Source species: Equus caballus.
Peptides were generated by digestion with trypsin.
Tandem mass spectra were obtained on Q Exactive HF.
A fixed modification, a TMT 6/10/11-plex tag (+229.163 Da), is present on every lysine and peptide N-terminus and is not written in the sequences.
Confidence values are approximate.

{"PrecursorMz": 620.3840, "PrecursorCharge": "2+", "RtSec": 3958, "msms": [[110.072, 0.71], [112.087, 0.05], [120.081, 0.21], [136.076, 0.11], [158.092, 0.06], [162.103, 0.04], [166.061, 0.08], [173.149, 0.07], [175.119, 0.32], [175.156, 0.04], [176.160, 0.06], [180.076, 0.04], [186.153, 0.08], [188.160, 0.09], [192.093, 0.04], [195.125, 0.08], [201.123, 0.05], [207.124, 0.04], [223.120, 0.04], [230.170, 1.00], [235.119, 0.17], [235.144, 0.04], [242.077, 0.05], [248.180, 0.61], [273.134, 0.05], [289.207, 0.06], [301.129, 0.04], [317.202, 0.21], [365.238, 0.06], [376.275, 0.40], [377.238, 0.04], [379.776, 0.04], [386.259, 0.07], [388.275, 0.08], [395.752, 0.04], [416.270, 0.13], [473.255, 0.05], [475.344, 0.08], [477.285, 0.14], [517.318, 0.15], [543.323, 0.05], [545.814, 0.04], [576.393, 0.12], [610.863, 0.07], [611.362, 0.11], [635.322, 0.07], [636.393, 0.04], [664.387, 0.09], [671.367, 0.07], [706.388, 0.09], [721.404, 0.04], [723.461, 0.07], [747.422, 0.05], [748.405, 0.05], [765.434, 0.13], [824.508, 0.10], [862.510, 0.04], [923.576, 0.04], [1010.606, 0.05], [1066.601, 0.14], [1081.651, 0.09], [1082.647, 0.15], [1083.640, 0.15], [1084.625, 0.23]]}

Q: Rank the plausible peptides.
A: SVTFTVK (prob. 0.99)

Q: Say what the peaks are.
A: intact tag (230.17); y1 (376.28); b1 (317.20); Imm-F (120.08); b3 (517.32); b2 (416.27); b5 (765.43); y3 (576.39); y5 (824.51); b4 (664.39); y2 (475.34); a2 (388.28); y4 (723.46); a1 (289.21); b5-H2O (747.42); y6 (923.58); a4 (636.39)

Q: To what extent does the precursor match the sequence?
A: Error -8.5 ppm vs. calculated m/z 620.3893.

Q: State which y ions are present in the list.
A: y1, y2, y3, y4, y5 and y6.